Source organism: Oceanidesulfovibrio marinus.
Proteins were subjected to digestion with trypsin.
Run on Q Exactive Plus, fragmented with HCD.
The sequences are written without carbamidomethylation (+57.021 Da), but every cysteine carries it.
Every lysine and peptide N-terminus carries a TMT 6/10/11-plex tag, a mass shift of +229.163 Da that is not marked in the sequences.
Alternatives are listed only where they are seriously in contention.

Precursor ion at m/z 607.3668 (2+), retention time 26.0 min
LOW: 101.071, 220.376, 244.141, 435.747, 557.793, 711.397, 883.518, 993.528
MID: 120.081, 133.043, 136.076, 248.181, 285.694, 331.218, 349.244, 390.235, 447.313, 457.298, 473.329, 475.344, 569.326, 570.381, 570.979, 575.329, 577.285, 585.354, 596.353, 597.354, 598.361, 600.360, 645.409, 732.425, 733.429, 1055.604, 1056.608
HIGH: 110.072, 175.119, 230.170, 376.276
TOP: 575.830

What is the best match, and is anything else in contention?
- THTPIIFR, probability 98%

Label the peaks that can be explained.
{"y1": 175.119, "y5": 645.409, "y7": 883.518, "b1": 331.218, "b3": 569.326, "b5²⁺": 390.235, "parent-H2O²⁺": 598.361, "imm H": 110.072, "imm F": 120.081, "tag ion": 230.170}

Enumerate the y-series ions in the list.
y1, y5 and y7.

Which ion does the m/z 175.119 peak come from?
The ion y1 accounts for m/z 175.119: the last residue (R), charge 1+.

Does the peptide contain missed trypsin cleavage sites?
Count: 0.